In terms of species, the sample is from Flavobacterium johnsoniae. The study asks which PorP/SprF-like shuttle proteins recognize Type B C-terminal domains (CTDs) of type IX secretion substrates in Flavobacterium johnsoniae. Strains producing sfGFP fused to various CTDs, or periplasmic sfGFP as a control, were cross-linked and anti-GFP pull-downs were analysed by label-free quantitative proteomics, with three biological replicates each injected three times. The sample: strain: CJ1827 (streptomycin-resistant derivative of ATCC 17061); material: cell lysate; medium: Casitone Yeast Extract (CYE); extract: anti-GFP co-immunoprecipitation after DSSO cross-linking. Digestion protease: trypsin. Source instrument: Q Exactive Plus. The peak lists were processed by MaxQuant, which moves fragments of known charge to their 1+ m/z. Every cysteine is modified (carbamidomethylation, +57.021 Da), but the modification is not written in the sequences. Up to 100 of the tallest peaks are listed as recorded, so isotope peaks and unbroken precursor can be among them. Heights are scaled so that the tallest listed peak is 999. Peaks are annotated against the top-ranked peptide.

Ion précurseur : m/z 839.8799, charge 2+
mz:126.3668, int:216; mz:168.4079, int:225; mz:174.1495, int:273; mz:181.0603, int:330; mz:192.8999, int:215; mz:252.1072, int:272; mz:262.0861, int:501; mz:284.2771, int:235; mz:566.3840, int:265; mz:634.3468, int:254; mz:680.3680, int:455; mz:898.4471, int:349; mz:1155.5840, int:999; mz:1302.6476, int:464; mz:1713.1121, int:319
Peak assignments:
262.0861	b2
680.3680	y6
898.4471	y7
1155.5840	y10
1302.6476	y11
Proposed sequence: NM(+15.99)DFGSLW(+31.99)AALSYR
ID confidence: about even
Neutral mass: 1677.745 Da